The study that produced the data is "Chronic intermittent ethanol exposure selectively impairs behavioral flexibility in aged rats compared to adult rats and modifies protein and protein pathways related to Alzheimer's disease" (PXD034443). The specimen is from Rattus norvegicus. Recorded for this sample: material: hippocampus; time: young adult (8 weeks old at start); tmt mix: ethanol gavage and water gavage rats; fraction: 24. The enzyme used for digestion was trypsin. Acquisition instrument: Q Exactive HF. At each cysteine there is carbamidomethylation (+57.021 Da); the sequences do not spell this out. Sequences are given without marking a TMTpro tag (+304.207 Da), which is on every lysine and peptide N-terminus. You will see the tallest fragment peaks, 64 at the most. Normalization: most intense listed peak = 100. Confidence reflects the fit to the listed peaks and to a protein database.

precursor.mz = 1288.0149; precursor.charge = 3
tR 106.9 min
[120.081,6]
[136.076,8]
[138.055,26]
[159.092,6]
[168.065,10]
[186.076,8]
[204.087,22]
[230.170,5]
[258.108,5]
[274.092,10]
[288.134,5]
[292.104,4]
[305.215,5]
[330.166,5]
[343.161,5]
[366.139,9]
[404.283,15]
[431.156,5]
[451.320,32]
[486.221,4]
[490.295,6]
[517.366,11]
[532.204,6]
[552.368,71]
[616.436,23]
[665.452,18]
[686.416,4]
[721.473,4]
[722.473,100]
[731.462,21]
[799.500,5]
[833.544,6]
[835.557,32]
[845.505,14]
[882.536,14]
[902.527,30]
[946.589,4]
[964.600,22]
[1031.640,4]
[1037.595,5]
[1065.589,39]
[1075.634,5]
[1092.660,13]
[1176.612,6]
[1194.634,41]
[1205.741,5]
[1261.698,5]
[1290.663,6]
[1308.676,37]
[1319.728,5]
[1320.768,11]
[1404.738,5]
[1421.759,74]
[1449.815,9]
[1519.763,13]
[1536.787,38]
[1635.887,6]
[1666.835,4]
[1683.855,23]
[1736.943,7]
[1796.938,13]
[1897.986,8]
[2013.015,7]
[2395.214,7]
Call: VLVDNGYENIDFITDITWEDLQEIGITK (prob. 99%)
Modified residues: only the fixed ones; Formula: C163[13C]14H275N35[15N]4O56; Calculated monoisotopic mass: 3861.0221 Da; Bond coverage: 27 of 27; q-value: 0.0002; Protein's organism: Rattus norvegicus; Observed mass: 3861.023 Da
Fragment assignments: F immonium (120.081), Y immonium (136.076), W immonium (159.092), int(QE) (258.108), int(TW) (288.134), whole tag (305.215), int(ITD) (330.166), int(NID) (343.161), b1 (404.283), int(WED) (431.156), y1 (451.320), int(EDLQ) (486.221), b2 (517.366), int(TWED) (532.204), y2 (552.368), b3 (616.436), y3 (665.452), y4 (722.473), b4 (731.462), y5 (835.557), b5 (845.505), b6 (902.527), y6-H2O (946.589), y6 (964.600), a7 (1037.595), b7 (1065.589), y7-NH3 (1075.634), y7 (1092.660), b8-H2O (1176.612), b8 (1194.634), y8 (1205.741), b9-H2O (1290.663), b9 (1308.676), y9 (1320.768), b10-NH3 (1404.738), b10 (1421.759), y10 (1449.815), b11-NH3 (1519.763), b11 (1536.787), y11 (1635.887), b12-NH3 (1666.835), b12 (1683.855), y12 (1736.943), b13 (1796.938), b14 (1897.986), b15 (2013.015), b18-H2O (2395.214)